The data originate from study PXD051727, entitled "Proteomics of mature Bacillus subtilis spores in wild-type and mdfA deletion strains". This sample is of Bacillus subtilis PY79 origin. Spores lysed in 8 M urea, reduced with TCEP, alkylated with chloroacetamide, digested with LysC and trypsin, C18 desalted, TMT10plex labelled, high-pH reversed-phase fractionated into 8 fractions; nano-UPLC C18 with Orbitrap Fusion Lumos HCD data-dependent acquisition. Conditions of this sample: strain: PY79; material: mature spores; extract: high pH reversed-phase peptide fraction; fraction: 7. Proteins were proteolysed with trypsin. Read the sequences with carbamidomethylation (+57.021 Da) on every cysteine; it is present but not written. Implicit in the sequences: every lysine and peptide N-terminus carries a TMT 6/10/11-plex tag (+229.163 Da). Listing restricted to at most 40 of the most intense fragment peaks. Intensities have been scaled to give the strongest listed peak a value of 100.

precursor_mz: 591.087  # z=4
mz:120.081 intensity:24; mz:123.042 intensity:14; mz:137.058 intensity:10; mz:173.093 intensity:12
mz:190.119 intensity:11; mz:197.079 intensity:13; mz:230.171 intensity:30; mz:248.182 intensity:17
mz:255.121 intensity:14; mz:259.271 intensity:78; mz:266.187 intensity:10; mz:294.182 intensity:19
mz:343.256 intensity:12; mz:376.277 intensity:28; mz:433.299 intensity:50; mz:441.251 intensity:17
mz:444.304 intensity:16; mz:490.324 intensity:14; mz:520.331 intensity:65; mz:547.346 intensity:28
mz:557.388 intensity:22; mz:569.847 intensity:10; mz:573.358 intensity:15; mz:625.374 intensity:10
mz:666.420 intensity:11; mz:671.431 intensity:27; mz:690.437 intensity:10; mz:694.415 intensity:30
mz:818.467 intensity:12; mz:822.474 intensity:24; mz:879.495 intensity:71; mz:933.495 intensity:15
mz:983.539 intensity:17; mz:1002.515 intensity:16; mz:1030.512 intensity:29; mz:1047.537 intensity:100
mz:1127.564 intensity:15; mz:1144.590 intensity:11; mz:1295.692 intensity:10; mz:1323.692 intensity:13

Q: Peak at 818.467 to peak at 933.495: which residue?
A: Taking the difference yields 115.028, in agreement with aspartate (D), residue mass 115.027.

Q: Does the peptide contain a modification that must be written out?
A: Yes. Modification entry: oxidation on M5.

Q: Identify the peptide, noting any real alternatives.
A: TLLNM[Oxidation]DNPPVFLAVASGK (firm, 99%)

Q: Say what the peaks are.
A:
  120.081 immonium F
  230.171 cleaved tag
  294.182 int(PPV)
  376.277 y1
  433.299 y2
  441.251 int(PPVF)
  444.304 b2
  520.331 y3
  557.388 b3
  573.358 y4-18
  625.374 int(PPVFLA)
  671.431 b4
  690.437 y5
  818.467 b5
  933.495 b6
  983.539 b7-64
  1030.512 b7-17
  1047.537 b7
  1127.564 b8-17
  1144.590 b8
  1323.692 b10-17

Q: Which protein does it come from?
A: Iron-sulfur cluster carrier protein (salA, P50863), residues 98 to 115.

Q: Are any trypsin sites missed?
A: Zero.

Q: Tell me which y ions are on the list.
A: y1, y2, y3 and y5.